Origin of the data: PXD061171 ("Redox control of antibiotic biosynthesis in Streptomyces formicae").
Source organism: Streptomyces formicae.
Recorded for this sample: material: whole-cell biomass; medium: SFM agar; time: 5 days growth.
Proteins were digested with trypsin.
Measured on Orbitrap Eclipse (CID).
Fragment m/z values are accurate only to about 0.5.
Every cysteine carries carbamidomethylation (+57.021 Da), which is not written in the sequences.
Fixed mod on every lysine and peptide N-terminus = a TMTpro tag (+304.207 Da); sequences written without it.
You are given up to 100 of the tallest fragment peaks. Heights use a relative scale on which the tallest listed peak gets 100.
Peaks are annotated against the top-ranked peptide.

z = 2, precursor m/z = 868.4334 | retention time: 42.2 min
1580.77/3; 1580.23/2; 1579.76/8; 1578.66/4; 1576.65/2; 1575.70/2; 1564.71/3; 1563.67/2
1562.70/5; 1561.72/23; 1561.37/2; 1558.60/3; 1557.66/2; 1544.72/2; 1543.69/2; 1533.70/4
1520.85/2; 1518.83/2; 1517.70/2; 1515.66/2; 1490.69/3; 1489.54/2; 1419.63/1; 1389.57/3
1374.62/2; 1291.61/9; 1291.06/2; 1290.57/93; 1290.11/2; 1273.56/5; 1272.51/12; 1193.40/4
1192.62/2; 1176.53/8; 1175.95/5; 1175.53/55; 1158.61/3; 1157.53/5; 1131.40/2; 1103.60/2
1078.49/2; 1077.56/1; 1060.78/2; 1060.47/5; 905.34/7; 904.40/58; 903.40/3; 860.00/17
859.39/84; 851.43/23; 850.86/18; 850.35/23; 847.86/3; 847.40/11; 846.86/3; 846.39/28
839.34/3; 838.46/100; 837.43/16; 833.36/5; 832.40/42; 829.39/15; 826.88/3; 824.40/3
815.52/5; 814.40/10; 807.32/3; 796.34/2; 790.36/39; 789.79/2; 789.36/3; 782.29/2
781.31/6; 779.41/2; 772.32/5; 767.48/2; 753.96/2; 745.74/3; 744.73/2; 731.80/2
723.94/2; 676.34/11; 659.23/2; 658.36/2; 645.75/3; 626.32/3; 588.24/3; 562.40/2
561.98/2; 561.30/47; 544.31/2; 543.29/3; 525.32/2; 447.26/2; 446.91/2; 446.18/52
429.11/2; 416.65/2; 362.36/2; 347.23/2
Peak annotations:
m/z 1290.57: b8
m/z 859.39: precursor-H2O(2+)
m/z 904.40: b5
m/z 1175.53: b7
m/z 446.18: y4
m/z 561.30: y5
m/z 832.40: y7
m/z 1561.72: b11
m/z 1272.51: b8-H2O
m/z 676.34: y6
m/z 814.40: y7-H2O
m/z 905.34: b5+i
m/z 833.36: y7+i
m/z 1157.53: b7-H2O
m/z 1060.47: b6
m/z 1562.70: b11+i
m/z 815.52: y7-H2O+i
m/z 1533.70: a11
m/z 543.29: y5-H2O
m/z 1490.69: b10
m/z 789.36: b4
m/z 626.32: b3
m/z 1389.57: b9
m/z 347.23: y3
m/z 1543.69: b11-H2O
m/z 658.36: y6-H2O
Best hit: GYTYDRDDVTAR [0.99]
Modifications: only the fixed ones
Error: +1.4 ppm
Intensity explained: 54%
Bonds covered: 9 of 11
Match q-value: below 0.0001
Protein match: Proteasome subunit alpha (prcA, A0A291Q4N4)
Organism: Streptomyces formicae
Neutral mass: 1734.852 Da
Residues the ladder does not order: G1-T3